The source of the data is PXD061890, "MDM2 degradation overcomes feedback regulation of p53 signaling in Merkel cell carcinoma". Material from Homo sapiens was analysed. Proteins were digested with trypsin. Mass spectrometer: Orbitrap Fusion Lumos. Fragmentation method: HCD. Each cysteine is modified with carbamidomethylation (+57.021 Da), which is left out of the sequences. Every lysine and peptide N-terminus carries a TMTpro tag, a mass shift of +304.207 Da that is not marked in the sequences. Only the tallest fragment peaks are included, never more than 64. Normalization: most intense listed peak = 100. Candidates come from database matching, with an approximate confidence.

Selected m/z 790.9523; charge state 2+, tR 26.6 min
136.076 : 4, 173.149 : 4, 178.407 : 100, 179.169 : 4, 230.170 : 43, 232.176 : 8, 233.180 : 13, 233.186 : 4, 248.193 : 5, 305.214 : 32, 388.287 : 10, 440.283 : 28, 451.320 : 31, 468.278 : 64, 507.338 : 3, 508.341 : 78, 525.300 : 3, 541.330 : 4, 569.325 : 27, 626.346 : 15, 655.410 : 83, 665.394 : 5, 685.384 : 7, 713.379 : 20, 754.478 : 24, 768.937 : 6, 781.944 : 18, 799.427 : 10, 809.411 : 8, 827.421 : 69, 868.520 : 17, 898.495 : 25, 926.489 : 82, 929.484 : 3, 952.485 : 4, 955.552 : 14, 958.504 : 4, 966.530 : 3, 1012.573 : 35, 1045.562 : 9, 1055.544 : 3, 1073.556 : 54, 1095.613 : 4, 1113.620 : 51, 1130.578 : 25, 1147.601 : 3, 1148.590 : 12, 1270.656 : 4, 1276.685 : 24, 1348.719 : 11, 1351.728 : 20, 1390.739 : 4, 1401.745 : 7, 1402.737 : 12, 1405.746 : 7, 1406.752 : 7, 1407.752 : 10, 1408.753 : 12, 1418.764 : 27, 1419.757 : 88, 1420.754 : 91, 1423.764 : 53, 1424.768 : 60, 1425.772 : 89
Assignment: YTGSNVFGK
Assignment confidence: 0.99
Mass error: +2.9 ppm
Explained intensity: 52%
Organism: Homo sapiens
Fragment assignments:
136.08	imm Y
305.21	tag ion
440.28	a1
451.32	y1
468.28	b1
508.34	y2
541.33	a2
569.33	b2
626.35	b3
655.41	y3
685.38	a4
713.38	b4
754.48	y4
781.94	precursor-H2O²⁺
799.43	a5
809.41	b5-H2O
827.42	b5
868.52	y5
898.50	a6
926.49	b6
955.55	y6
1012.57	y7
1045.56	a7
1055.54	b7-H2O
1073.56	b7
1095.61	y8-H2O
1113.62	y8
1130.58	b8